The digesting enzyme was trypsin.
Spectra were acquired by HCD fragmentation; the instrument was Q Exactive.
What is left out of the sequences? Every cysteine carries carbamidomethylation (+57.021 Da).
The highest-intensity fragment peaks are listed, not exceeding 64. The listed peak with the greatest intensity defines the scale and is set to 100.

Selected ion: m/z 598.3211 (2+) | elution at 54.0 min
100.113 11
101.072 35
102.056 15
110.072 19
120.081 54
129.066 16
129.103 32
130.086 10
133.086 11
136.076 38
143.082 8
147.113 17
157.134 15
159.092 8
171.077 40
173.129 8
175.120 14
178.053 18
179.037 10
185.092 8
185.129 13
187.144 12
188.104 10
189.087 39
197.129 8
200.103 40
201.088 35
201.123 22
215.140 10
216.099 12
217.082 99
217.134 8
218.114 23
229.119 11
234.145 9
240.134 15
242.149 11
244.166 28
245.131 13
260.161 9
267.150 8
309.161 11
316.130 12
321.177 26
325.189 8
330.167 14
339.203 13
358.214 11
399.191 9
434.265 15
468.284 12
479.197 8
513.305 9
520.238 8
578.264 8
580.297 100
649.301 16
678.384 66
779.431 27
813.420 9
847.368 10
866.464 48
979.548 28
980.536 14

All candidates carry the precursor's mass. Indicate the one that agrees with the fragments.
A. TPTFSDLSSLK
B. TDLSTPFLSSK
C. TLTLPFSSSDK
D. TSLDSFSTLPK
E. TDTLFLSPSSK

Candidate B, TDLSTPFLSSK.

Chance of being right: 90%
Ion assignments: {"120.08": "immonium F", "129.10": "y1-H2O", "130.09": "y1-NH3", "147.11": "y1", "189.09": "a2", "217.08": "b2", "234.15": "y2", "321.18": "y3", "330.17": "b3", "358.21": "internal PFL", "399.19": "b4-H2O", "434.27": "y4", "678.38": "y6", "779.43": "y7", "866.46": "y8", "979.55": "y9"}